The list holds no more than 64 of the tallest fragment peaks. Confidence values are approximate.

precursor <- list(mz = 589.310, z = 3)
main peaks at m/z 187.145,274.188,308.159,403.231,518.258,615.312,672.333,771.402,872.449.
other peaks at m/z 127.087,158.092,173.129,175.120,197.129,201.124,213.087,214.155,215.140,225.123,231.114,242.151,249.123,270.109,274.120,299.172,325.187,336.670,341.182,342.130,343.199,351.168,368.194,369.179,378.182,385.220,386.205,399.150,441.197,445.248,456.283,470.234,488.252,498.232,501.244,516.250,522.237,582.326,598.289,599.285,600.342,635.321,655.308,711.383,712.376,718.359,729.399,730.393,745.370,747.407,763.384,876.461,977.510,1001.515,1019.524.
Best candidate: TLQLGSFFTVGPDEVR [secure]
Molecular formula: C80H124N20O25
Species: Gibberella zeae
Precursor neutral mass: 1764.908 Da
Peak labels:
- y1-NH3+, 158.092
- internal TV-CO, 173.129
- y1+, 175.120
- a2+, 187.145
- b2-H2O+, 197.129
- internal TV, 201.124
- internal PD, 213.087
- internal LQ-CO, 214.155
- b2+, 215.140
- internal FT-H2O, 231.114
- internal LQ, 242.151
- internal FT, 249.123
- internal GPD, 270.109
- y2+, 274.188
- internal QLG, 299.172
- y5++, 308.159
- b3-H2O+, 325.187
- y6++, 336.670
- internal PDE, 342.130
- b3+, 343.199
- internal VGPD, 369.179
- y3-H2O+, 385.220
- y7++, 386.205
- internal GPDE, 399.150
- y3+, 403.231
- internal PDEV, 441.197
- b4+, 456.283
- y4+, 518.258
- b6-H2O+, 582.326
- y5-NH3+, 598.289
- b6+, 600.342
- y5+, 615.312
- y6-NH3+, 655.308
- y6+, 672.333
- b7-H2O+, 729.399
- b7+, 747.407
- y7+, 771.402
- y8+, 872.449
- b8-H2O+, 876.461
- b9-H2O+, 977.510
- y9-H2O+, 1001.515
- y9+, 1019.524

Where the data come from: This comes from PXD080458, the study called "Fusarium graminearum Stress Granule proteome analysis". The sample originates from Fusarium graminearum. Conditions of this sample: extract: stress granule-enriched fraction. Digestion of the proteins employed trypsin. The data come from Q Exactive.